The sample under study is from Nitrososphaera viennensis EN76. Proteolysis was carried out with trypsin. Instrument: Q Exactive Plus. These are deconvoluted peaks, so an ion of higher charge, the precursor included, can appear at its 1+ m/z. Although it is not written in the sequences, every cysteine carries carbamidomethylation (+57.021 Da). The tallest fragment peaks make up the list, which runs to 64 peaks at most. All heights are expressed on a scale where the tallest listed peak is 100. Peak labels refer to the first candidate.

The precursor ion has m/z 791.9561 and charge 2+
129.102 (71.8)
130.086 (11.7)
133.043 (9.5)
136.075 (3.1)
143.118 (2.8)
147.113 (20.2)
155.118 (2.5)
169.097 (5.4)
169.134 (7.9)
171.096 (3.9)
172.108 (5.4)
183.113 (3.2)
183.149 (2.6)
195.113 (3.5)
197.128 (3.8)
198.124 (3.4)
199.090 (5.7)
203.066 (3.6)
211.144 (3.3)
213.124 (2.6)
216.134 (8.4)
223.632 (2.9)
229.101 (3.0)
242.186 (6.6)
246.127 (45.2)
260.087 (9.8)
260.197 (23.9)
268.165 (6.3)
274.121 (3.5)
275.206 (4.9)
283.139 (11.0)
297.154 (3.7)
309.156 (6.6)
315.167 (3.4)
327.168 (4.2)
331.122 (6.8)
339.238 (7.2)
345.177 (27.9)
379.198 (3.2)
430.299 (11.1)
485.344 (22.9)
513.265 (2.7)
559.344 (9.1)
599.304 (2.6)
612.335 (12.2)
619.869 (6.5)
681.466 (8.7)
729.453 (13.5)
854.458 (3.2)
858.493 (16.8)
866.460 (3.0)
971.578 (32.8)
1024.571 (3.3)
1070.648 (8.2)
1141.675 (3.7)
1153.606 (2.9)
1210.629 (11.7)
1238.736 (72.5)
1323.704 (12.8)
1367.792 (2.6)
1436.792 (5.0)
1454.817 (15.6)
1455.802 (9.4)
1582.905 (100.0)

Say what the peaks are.
1582.905,p
1238.736,y12
129.102,y1-H2O
971.578,y9
345.177,b3
260.197,y2
147.113,y1
858.493,y8
1454.817,y14
729.453,y7
1323.704,b13
612.335,b6
1210.629,b12
130.086,y1-NH3
430.299,y4
559.344,y5
216.134,b2
1070.648,y10
242.186,y2-H2O
619.869,y12²⁺
268.165,internal PAV
169.097,internal PA
1436.792,b14
327.168,b3-H2O
1141.675,y11
198.124,b2-H2O
1024.571,b10
854.458,b8
1153.606,b11
513.265,b5
1367.792,y13

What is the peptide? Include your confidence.
KSEPAVIEGLEGILK
Confidence in the match: 0.99
Runners-up: n/a